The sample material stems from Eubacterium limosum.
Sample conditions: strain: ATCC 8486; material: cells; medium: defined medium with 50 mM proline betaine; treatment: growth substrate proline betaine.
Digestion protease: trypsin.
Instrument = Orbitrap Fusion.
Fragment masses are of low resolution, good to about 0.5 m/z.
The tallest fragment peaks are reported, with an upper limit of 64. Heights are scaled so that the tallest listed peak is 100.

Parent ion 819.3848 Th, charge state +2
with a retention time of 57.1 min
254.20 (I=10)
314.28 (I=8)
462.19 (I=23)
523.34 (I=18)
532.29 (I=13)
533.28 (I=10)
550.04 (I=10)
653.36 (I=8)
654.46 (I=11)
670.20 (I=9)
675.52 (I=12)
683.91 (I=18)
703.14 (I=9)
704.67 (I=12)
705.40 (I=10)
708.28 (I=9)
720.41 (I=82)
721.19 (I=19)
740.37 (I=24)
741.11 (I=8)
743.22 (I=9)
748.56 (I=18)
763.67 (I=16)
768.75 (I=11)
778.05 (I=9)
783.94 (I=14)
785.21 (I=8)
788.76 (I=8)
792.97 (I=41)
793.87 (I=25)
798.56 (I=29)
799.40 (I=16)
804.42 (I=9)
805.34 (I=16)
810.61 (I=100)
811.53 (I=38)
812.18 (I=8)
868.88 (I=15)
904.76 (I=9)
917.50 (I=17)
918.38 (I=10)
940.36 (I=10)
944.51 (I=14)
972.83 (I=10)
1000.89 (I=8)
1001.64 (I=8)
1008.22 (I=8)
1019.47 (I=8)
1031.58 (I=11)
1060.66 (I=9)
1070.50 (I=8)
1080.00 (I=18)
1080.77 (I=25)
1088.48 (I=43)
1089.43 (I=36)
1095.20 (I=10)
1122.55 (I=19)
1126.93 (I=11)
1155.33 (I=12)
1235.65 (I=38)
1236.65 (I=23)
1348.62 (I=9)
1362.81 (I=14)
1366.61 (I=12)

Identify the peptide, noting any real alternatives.
1) ASIMFGNTPAGEWEK (firm)

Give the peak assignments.
810.61 (p-H2O 2+); 1088.48 (y10); 1235.65 (y11); 1089.43 (y10 13C); 740.37 (y13 2+); 462.19 (y3); 1236.65 (y11 13C); 683.91 (y12 2+); 917.50 (y8); 805.34 (b8-NH3); 783.94 (y14 2+); 532.29 (b5-H2O); 1366.61 (y12); 1031.58 (y9); 254.20 (b3-H2O); 918.38 (y8 13C); 550.04 (b5); 804.42 (b8-H2O); 1348.62 (y12-H2O); 1070.50 (y10-H2O)

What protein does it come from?
CO-methylating acetyl-CoA synthase (acsB, A0AAC9W319), residues 209 to 223 (not unique: other genes encoding it, 1).

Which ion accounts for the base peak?
m/z: 810.61 | Ion: p-H2O 2+ | Description: the whole peptide after loss of water

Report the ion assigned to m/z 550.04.
The ion observed at m/z 550.04 is b5. It represents the first 5 residues (ASIMF), charge 1+.

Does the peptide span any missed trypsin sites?
No, none.